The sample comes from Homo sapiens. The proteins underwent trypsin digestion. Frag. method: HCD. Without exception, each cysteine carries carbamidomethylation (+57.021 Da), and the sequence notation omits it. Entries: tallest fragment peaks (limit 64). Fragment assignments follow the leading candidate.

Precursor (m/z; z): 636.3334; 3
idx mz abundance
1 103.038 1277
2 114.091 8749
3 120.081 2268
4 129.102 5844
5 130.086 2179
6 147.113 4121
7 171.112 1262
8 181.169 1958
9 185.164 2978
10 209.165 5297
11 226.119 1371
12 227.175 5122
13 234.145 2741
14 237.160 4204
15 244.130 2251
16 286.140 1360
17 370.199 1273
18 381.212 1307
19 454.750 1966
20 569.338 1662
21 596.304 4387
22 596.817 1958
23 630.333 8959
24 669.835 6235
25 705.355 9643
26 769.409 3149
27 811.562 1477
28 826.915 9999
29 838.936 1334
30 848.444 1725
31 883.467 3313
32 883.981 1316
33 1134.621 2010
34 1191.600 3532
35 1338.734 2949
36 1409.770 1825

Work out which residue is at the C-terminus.
Lysine, i.e. K.

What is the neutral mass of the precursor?
In daltons, 1905.978, from (m/z − 1.00728) × 3.

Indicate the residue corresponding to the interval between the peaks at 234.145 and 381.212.
The spacing comes out at 147.067. That corresponds to phenylalanine (F), residue mass 147.068.

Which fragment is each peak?
m/z 147.11: y1 +K
m/z 234.15: y2 +S
m/z 381.21: y3 +F
m/z 454.75: y7²⁺
m/z 1191.60: y10 +GPE
m/z 596.30: y10²⁺
m/z 669.84: y11²⁺ +F
m/z 705.36: y12²⁺ +A
m/z 769.41: y13²⁺ +K
m/z 826.92: y14²⁺ +D
m/z 883.47: y15²⁺ +L
m/z 370.20: b3 +(ac)-VLD
m/z 569.34: b5 +KA
m/z 129.10: y1-H2O
m/z 130.09: y1-NH3
m/z 237.16: b2-H2O
m/z 114.09: a1
m/z 227.18: a2
m/z 630.33: parent-H2O³⁺
m/z 244.13: int DK
m/z 120.08: Imm-F

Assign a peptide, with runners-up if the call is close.
(ac)-VLDKAFGPELREEFSK, 0.99

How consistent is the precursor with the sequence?
A theoretical m/z of 636.3352 puts the error at -2.8 ppm.

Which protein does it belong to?
3 beta-hydroxysteroid dehydrogenase/Delta 5-->4-isomerase type 1 (HSD3B1, P14060), residues 34 to 49.

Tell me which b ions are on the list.
b3 and b5.